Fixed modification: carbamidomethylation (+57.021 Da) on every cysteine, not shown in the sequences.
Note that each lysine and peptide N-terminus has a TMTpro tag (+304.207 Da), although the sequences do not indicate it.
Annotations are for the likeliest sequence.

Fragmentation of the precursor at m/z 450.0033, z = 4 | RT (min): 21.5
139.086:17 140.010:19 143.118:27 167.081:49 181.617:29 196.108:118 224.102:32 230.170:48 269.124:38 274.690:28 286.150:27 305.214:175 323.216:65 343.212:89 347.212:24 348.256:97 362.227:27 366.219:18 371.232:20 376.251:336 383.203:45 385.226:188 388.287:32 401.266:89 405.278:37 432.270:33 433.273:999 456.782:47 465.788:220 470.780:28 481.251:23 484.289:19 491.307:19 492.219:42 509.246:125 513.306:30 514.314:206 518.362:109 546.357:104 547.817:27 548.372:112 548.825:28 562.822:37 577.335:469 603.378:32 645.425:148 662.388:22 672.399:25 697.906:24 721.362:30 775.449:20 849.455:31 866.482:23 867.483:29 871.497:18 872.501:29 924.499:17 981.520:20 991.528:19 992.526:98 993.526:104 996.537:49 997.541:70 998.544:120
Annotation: 548.372 -> y(2)+ +PK; 274.690 -> y(2)++; 645.425 -> y(3)+ +P; 323.216 -> y(3)++; 401.266 -> y(4)++ +R; 465.788 -> y(5)++ +E; 514.314 -> y(6)++ +P; 343.212 -> y(6)+++; 376.251 -> b(1)+ +A; 433.273 -> b(2)+ +G; 546.357 -> b(3)+ +L; 603.378 -> b(4)+ +G; 456.782 -> y(5)-H2O++; 548.825 -> y(7)-H3PO4++; 577.335 -> y(8)-H3PO4++; 662.388 -> y(10)-H3PO4++; 672.399 -> b(5)-H3PO4+; 348.256 -> a(1)+; 405.278 -> a(2)+; 518.362 -> a(3)+; 286.150 -> int(ER); 383.203 -> int(PER); 305.214 -> cleaved tag
Peptide call: AGLGS(+79.97)PERPPK, probability 0.99
Modifications: phosphorylation on S5
Chemical formula: C64[13C]14H132N17[15N]4O24P
Calculated monoisotopic mass: 1795.9843 Da
Mass error: -0.1 ppm
Share of listed intensity explained: 66%
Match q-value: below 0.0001
From protein: Coiled-coil domain-containing protein 86 (CCDC86, Q9H6F5)
Position in protein: 54-64
Organism: Homo sapiens
Measured neutral mass: 1795.984 Da
Residues whose order the peaks leave open: P10-K11

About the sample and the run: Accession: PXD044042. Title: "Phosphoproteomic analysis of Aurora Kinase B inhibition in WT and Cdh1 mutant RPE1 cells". Sample organism: Homo sapiens. Conditions of this sample: strain: RPE1; material: cells; tmt mix: wild type and Cdh1 mutant, barasertib and untreated. The proteins were cleaved with trypsin. The instrument was Orbitrap Eclipse, and the fragmentation method was HCD.